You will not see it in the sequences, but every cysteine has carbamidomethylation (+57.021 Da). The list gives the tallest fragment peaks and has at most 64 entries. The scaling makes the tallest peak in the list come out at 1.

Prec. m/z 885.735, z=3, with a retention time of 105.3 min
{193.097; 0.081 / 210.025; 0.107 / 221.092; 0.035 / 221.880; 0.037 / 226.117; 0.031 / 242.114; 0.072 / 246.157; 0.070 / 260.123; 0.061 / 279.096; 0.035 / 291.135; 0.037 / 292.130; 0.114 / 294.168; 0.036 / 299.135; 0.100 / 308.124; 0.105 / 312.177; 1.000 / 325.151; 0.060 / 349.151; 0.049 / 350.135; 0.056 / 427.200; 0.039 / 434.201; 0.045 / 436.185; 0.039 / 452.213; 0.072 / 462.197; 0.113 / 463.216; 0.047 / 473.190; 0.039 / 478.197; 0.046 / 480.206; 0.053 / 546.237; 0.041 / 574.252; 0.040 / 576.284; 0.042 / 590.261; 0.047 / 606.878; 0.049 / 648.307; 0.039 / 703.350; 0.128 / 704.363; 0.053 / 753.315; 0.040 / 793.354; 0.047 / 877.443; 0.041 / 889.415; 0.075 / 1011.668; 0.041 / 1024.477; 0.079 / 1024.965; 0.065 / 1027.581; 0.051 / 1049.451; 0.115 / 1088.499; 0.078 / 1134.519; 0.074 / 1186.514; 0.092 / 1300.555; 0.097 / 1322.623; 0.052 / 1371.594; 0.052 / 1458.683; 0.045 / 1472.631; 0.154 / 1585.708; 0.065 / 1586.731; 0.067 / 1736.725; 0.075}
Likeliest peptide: TASGYQYDAIITANHCADLYDHR
Posterior probability: 0.99
Matched intensity: 73%; Bond coverage: 14 of 22; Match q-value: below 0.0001; Taxon: Leishmania tarentolae; Residues the ladder does not order: T1-S3, G4-Y5, Y7-I10, A17-D18, H22-R23
Peak identities: internal-GY-CO at 193.097 | internal-GY at 221.092 | b3-H2O at 242.114 | b3 at 260.123 | internal-YD at 279.096 | internal-YQ at 292.130 | y2-H2O at 294.168 | b4-H2O at 299.135 | internal-SGY at 308.124 | y2 at 312.177 | internal-GYQ at 349.151 | internal-YDA at 350.135 | y3 at 427.200 | internal-SGYQ at 436.185 | a5 at 452.213 | b5-H2O at 462.197 | internal-YDAI at 463.216 | b5 at 480.206 | y4 at 590.261 | y5 at 703.350 | b7-H2O at 753.315 | y13(2+) at 793.354 | y7 at 889.415 | y17(2+) at 1024.477 | b19-NH3(2+) at 1024.965 | y8 at 1049.451 | y18(2+) at 1088.499 | y9 at 1186.514 | y10 at 1300.555 | y11 at 1371.594 | y12 at 1472.631 | y13 at 1585.708

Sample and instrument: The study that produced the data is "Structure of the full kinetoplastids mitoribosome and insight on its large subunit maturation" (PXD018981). Organisms in this study: Leishmania tarentolae and Trypanosoma cruzi cruzi. Proteins were digested with trypsin. Recorded with HCD fragmentation (instrument: Q Exactive).